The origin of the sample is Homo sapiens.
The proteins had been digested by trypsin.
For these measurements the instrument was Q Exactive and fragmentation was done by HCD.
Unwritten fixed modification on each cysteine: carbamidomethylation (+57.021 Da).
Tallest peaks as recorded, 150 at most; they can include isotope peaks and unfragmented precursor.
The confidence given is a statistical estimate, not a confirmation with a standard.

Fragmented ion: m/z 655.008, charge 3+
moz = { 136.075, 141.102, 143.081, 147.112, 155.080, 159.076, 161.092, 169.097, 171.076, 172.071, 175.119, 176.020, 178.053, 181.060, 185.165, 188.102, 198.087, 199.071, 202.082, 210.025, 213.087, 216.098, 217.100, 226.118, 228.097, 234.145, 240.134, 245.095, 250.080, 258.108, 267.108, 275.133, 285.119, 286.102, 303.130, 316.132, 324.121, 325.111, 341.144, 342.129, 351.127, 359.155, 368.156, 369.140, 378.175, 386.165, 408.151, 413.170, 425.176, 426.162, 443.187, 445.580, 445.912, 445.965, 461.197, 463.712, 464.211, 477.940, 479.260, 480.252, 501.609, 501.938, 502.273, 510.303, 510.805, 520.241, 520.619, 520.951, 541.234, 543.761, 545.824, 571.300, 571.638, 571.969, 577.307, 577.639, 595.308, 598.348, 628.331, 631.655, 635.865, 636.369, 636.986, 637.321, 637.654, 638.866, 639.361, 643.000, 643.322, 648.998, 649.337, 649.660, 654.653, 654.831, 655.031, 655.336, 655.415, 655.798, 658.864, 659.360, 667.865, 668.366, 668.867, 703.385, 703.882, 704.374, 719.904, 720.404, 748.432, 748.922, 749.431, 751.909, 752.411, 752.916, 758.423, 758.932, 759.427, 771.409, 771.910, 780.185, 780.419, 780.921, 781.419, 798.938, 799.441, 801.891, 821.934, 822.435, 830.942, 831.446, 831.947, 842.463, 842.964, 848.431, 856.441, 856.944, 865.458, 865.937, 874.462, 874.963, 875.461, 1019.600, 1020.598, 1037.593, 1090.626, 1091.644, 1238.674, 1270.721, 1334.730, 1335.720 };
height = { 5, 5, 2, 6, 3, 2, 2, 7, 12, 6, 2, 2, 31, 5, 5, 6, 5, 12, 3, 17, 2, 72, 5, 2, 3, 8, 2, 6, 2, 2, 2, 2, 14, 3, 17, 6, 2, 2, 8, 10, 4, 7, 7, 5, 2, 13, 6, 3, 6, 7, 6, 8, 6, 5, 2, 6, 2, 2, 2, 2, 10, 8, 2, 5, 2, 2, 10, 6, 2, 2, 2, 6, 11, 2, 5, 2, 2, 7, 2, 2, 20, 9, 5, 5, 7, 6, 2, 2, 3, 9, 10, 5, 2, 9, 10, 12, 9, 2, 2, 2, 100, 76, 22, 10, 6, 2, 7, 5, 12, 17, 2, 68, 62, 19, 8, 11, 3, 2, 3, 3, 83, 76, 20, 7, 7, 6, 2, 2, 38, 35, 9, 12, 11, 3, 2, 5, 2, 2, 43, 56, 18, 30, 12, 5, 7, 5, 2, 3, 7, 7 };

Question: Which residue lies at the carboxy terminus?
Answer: Lysine, written K.

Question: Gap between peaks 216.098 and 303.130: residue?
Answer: Observed 87.032, residue mass 87.032, matched to serine (S).

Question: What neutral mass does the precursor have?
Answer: 1962.002 Da [(m/z − 1.00728) × 3].

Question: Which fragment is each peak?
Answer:
- y1 +K, 147.112
- y2 +S, 234.145
- y6, 598.348
- y10, 1019.600
- y10(2+), 510.303
- y11 +A, 1090.626
- y11(2+), 545.824
- y13 +PM[Oxidation], 1334.730
- y13(2+), 667.865
- y14(2+) +A, 703.385
- y15(2+) +P, 751.909
- y16(2+) +G, 780.419
- y17(2+) +T, 830.942
- y18(2+) +S, 874.462
- b2 +TN, 216.098
- b3 +S, 303.130
- b5 +TG, 461.197
- y13-64, 1270.721
- y13-64(2+), 635.865
- y13-18(2+), 658.864
- y13-17(2+), 659.360
- y16-18(2+), 771.409
- y16-17(2+), 771.910
- y17-18(2+), 821.934
- y18-64(2+), 842.463
- y18-18(2+), 865.458
- y18-17(2+), 865.937
- b2-18, 198.087
- b2-17, 199.071
- b3-18, 285.119
- b3-17, 286.102
- b4-18, 386.165
- b5-18, 443.187
- b18-18(2+), 856.441
- a2, 188.102
- a3, 275.133
- prec-18(3+), 648.998
- internal PA-28, 141.102
- internal GP, 155.080
- internal TG, 159.076
- internal PA, 169.097
- internal NS, 202.082
- internal PM[Oxidation]-28, 217.100
- internal GPA, 226.118
- internal PM[Oxidation], 245.095
- internal APM[Oxidation], 316.132
- y10(2+) 13C, 510.805
- y13-64(2+) 13C, 636.369
- prec-18(3+) 13C, 649.337
- y13(2+) 13C, 668.366
- y13(2+) 13C2, 668.867
- y14(2+) 13C, 703.882
- y15(2+) 13C, 752.411
- y15(2+) 13C2, 752.916
- y16(2+) 13C, 780.921
- y16(2+) 13C2, 781.419
- y17-18(2+) 13C, 822.435
- y17(2+) 13C, 831.446
- y17(2+) 13C2, 831.947
- y18-64(2+) 13C, 842.964
- y18(2+) 13C, 874.963
- y18(2+) 13C2, 875.461
- y10 13C, 1020.598

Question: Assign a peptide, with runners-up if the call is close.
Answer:
1. TNSTGPAPM[Oxidation]APPRAPGPLSK (0.95)